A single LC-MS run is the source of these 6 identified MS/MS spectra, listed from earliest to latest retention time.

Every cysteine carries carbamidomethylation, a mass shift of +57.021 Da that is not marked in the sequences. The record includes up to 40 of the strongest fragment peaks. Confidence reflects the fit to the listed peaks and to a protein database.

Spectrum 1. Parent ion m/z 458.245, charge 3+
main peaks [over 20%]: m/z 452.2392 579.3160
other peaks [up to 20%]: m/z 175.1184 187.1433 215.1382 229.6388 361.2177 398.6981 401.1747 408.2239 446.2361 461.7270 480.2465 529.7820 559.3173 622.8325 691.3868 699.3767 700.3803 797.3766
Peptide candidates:
- QSVVREDTPSVR - near certain, 99%
Fragment ions: 175.1184 -> y1 +R; 361.2177 -> y3 +SV; 229.6388 -> y4++ +P; 559.3173 -> y5 +T; 480.2465 -> y8++ +RED; 529.7820 -> y9++ +V; 579.3160 -> y10++ +V; 622.8325 -> y11++ +S; 699.3767 -> b6; 797.3766 -> b7-NH3; 398.6981 -> b7-H2O++; 452.2392 -> parent-H2O+++; 401.1747 -> internal RED

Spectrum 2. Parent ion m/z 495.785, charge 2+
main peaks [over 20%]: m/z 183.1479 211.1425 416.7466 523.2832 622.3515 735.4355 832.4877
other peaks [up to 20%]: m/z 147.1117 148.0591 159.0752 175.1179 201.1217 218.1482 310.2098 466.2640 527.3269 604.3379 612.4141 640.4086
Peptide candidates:
- SAPIVGTFAK - near certain, 99%
Fragment ions: 147.1117 -> y1 +K; 218.1482 -> y2 +A; 466.2640 -> y4 +TF; 523.2832 -> y5 +G; 622.3515 -> y6 +V; 735.4355 -> y7 +I; 832.4877 -> y8 +P; 416.7466 -> y8++; 159.0752 -> b2 +SA; 201.1217 -> y2-NH3; 604.3379 -> y6-H2O; 183.1479 -> internal PI-CO; 211.1425 -> internal PI; 310.2098 -> internal PIV

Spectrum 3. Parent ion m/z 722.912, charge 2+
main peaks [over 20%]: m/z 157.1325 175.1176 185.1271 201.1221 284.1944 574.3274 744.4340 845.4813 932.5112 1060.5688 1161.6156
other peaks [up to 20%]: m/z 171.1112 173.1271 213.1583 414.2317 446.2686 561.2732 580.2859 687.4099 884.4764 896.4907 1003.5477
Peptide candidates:
- ALVTGASTGIGAATVR - near certain, 99%
Fragment ions: 175.1176 -> y1 +R; 446.2686 -> y4 +ATV; 574.3274 -> y6 +GA; 687.4099 -> y7 +I; 744.4340 -> y8 +G; 845.4813 -> y9 +T; 932.5112 -> y10 +S; 1003.5477 -> y11 +A; 1060.5688 -> y12 +G; 1161.6156 -> y13 +T; 185.1271 -> b2 +AL; 284.1944 -> b3 +V; 157.1325 -> a2; 171.1112 -> internal GI; 173.1271 -> internal VT-CO; 201.1221 -> internal VT; 213.1583 -> internal LV

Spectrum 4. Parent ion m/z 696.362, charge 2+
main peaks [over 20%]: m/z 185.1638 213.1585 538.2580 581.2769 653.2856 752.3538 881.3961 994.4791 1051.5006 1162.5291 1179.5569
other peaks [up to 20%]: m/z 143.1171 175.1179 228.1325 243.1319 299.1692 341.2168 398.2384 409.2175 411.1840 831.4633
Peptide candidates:
- IVQGLEIDDFSR - near certain, 99%
Fragment ions: 175.1179 -> y1 +R; 409.2175 -> y3 +FS; 752.3538 -> y6 +IDD; 881.3961 -> y7 +E; 994.4791 -> y8 +L; 1051.5006 -> y9 +G; 1179.5569 -> y10 +Q; 213.1585 -> b2 +IV; 341.2168 -> b3 +Q; 398.2384 -> b4 +G; 1162.5291 -> y10-NH3; 581.2769 -> y10-H2O++; 185.1638 -> a2; 228.1325 -> internal VQ; 243.1319 -> internal LE; 299.1692 -> internal QGL

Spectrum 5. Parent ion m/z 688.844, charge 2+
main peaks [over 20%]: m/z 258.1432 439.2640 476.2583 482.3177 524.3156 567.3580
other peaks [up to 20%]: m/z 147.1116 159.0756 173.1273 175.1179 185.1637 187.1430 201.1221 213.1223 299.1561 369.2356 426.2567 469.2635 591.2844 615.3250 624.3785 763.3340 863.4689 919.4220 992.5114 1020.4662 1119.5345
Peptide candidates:
- SAVVTGVGDDPFGR - near certain, 99%
Fragment ions: 175.1179 -> y1 +R; 476.2583 -> y4 +PFG; 591.2844 -> y5 +D; 763.3340 -> y7 +GD; 919.4220 -> y9 +GV; 1020.4662 -> y10 +T; 1119.5345 -> y11 +V; 159.0756 -> b2 +SA; 258.1432 -> b3 +V

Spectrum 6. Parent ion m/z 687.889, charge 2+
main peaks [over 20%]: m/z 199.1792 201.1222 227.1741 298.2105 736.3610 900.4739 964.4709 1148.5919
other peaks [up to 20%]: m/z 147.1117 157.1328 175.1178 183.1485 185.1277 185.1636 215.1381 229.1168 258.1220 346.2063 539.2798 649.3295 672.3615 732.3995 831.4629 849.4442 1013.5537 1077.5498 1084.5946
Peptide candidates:
- LIALDLSGM[+15.9949]VAGAK - near certain, 99%
Fragment ions: 147.1117 -> y1 +K; 346.2063 -> y4 +AGA; 649.3295 -> y7 +GM[+15.9949]V; 736.3610 -> y8 +S; 849.4442 -> y9 +L; 964.4709 -> y10 +D; 1077.5498 -> y11 +L; 539.2798 -> y11++; 1148.5919 -> y12 +A; 227.1741 -> b2 +LI; 298.2105 -> b3 +A; 201.1222 -> y2-NH3; 672.3615 -> y8-CH4SO; 900.4739 -> y10-CH4SO; 1013.5537 -> y11-CH4SO; 1084.5946 -> y12-CH4SO; 199.1792 -> a2; 157.1328 -> internal IA-CO; 185.1277 -> internal IA; 229.1168 -> internal LD

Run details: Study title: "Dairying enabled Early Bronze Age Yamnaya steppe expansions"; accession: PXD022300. Recorded for this sample: organism: Homo sapiens; material: dental calculus (ancient). Enzyme: trypsin. Instrument used: Q Exactive HF.